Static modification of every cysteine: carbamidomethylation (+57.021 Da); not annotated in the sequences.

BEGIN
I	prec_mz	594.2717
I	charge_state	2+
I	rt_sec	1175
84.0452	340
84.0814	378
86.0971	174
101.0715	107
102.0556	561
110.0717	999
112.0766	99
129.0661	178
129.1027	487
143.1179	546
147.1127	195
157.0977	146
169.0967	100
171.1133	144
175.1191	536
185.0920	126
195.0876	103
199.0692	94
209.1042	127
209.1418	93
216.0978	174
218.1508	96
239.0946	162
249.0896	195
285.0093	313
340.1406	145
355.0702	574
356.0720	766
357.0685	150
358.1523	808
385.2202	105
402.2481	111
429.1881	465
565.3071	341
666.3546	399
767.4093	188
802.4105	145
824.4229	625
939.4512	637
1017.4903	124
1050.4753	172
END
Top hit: M(ox)TDGTTYQVR
Reliability: 99%
Mods: oxidation on M1
Cleavages seen: 7 of 9
From protein: Large ribosomal subunit protein bL31 (rpmE, A1B8V7)
Neutral mass: 1186.529 Da
Order not shown by the fragments: M1-T2, Q8-V9
Explained peaks: 84.0452 = Imm-Q-NH3, 101.0715 = Imm-Q, 175.1191 = y1, 185.0920 = b2-CH4SO, 249.0896 = b2, 385.2202 = y3-NH3, 402.2481 = y3, 565.3071 = y4, 666.3546 = y5, 767.4093 = y6, 824.4229 = y7, 939.4512 = y8

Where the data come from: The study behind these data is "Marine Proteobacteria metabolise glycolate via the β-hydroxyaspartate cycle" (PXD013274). organism=Paracoccus denitrificans PD1222. Sample details: strain: PD1222; material: cells; time: mid-exponential phase; extract: SDS lysate, tryptic peptides (SP3). Proteins were proteolysed with trypsin. Acquired on Q Exactive.